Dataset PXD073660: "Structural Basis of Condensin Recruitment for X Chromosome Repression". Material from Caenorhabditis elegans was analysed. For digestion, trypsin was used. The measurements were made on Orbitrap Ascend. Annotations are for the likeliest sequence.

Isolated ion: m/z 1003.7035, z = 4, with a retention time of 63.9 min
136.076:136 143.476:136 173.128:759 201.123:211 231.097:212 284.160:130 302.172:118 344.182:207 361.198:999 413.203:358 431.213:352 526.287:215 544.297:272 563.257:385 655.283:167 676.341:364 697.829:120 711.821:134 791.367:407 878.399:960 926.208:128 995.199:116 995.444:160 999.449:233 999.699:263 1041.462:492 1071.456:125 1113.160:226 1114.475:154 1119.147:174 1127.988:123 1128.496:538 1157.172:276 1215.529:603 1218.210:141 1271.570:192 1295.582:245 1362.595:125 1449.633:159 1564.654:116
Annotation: 361.20 = y2 | 563.26 = y4 | 676.34 = y5 | 791.37 = y6 | 878.40 = y7 | 1041.46 = y8 | 1128.50 = y9 | 1215.53 = y10 | 1362.60 = y11 | 1449.63 = y12 | 1564.65 = y13 | 1295.58 = y22++ | 1119.15 = y29+++ | 201.12 = b2 | 302.17 = b3 | 431.21 = b4 | 544.30 = b5 | 284.16 = b3-H2O | 413.20 = b4-H2O | 526.29 = b5-H2O | 173.13 = a2 | 999.45 = parent-NH3++++ | 231.10 = internal TE | 344.18 = internal ITE | 136.08 = immonium Y | 999.70 = parent-NH3++++ isotope
Sequences that fit:
* SITEIIAEADNNIPSEQIDKDIDSFSSYSDISDWR + a calcium ion in place of two protons (+37.947 Da) (site open) [0.90]
Protein match: Condensin complex subunit 1 (dpy-28, Q9U2M1)
Measured neutral mass: 4010.785 Da